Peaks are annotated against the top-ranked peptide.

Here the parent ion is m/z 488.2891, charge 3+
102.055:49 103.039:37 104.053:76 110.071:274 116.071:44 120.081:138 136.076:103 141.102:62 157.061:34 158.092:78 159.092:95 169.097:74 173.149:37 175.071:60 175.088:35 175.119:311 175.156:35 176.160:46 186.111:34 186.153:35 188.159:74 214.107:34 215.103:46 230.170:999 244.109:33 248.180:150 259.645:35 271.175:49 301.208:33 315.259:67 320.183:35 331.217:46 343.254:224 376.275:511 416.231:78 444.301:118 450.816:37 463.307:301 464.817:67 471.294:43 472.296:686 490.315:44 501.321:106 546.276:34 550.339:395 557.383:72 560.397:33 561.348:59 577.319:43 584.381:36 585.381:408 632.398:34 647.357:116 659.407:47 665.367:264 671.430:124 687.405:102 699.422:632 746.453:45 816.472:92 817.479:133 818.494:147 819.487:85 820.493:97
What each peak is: y1+ = 376.275, y2+ = 463.307, y3+ = 550.339, y4+ = 665.367, b1+ = 343.254, b2+ = 472.296, b3+ = 585.381, b4+ = 699.422, y4-H2O+ = 647.357, a1+ = 315.259, a2+ = 444.301, a3+ = 557.383, a4+ = 671.430, internal-SS-H2O = 157.061, internal-SS = 175.071, internal-VD = 215.103, E immonium = 102.055, intact tag = 230.170
Top candidate: [TMT6plex]-LELNVDSSK[TMT6plex] (confidence 99%)
PTMs: a TMT 6/10/11-plex tag on the N-terminus and a TMT 6/10/11-plex tag on K9
Explained intensity: 60%
Backbone bonds with an ion: 8 of 8
Neutral mass: 1461.845 Da

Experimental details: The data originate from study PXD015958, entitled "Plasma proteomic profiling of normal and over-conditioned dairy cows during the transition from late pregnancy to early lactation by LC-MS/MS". Species of origin: Bos taurus. Recorded for this sample: strain: Holstein; material: blood plasma. The proteins had been digested by trypsin. The spectra were recorded on Q Exactive Plus.